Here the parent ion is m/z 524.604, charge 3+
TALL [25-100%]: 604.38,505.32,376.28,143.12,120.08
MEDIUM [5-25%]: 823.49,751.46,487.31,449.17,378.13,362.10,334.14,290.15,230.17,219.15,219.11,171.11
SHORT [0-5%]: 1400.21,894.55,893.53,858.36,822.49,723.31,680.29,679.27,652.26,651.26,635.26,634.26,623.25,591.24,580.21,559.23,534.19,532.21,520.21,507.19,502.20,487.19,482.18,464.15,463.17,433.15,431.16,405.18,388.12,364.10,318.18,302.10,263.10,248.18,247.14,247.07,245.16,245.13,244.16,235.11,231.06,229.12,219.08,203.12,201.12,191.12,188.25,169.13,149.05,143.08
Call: AVMDDFAAFVEK(tmt)
Probability correct: 99%
Other candidates: n/a
Formula: C69[13C]4H111N14[15N]O21S | Calculated mass: 1570.7904 Da | Cleavages seen: 8 of 11 | Observed mass: 1570.790 Da | Order taken from the database: A1-V2, M3-D5
Interpreted peaks:
m/z 120.08: imm F
m/z 143.08: AA internal
m/z 143.12: a2
m/z 171.11: b2
m/z 191.12: FA-CO internal
m/z 201.12: VE-CO internal
m/z 219.11: FA internal
m/z 219.15: FV-CO internal
m/z 229.12: VE internal
m/z 230.17: whole tag
m/z 231.06: DD internal
m/z 235.11: DF-CO internal
m/z 244.16: y2-H2O++
m/z 247.07: MD internal
m/z 247.14: FV internal
m/z 263.10: DF internal
m/z 290.15: FAA internal
m/z 334.14: DFA internal
m/z 362.10: MDD internal
m/z 376.28: y1
m/z 378.13: DDF internal
m/z 405.18: DFAA internal
m/z 449.17: DDFA internal
m/z 487.31: y2-H2O
m/z 505.32: y2
m/z 532.21: b5
m/z 604.38: y3
m/z 679.27: b6
m/z 751.46: y4
m/z 822.49: y5
m/z 893.53: y6

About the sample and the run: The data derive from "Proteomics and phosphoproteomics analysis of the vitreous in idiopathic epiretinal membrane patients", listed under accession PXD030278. The specimen is from Homo sapiens. Recorded for this sample: material: vitreous humor. The sample was digested using trypsin. Instrument and fragmentation method: Orbitrap Exploris 480, HCD.